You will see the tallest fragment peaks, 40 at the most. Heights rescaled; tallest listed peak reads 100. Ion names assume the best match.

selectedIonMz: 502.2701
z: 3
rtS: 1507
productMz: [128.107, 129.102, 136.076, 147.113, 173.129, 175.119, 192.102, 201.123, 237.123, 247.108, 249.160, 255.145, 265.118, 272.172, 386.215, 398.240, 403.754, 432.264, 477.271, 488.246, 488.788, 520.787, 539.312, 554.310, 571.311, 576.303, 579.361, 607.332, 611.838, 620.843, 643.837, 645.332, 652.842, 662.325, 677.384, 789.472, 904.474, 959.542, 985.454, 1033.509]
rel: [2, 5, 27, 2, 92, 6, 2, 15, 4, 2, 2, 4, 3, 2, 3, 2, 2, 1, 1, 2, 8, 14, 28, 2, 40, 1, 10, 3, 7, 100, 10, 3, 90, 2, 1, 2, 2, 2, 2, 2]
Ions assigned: y1 = 175.12; y2 = 272.17; y5 = 579.36; y7²⁺ = 403.75; y8²⁺ = 477.27; y9²⁺ = 520.79; y10²⁺ = 571.31; y11²⁺ = 652.84; b2 = 201.12; y2-NH3 = 255.15; y7-NH3 = 789.47; y9-CH4SO²⁺ = 488.79; y10-CH4SO²⁺ = 539.31; y11-CH4SO²⁺ = 620.84; y11-H2O²⁺ = 643.84; a2 = 173.13; int YT-CO = 237.12; int YT-H2O = 247.11; int YT = 265.12; immonium Y = 136.08
First choice: SLYTSM[+15.9949]ARPPLPR, probability 99%
Mods: oxidation on M6; Molecular formula: C66H109N19O19S; Theoretical neutral mass: 1503.7868 Da; Mass error: +1.1 ppm; Protein: Unconventional myosin-Ie (MYO1E, Q12965); Precursor neutral mass: 1503.788 Da; Residues the ladder does not order: S1-L2, A7-R8, P9-L11

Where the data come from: The sample analysed here came from Homo sapiens. The sample: material: gel band of OGT protein; extract: SDS-PAGE in-gel trypsin digest. The peptides come from proteins digested with trypsin. Tandem mass spectra were obtained on Orbitrap Fusion Lumos by means of HCD fragmentation.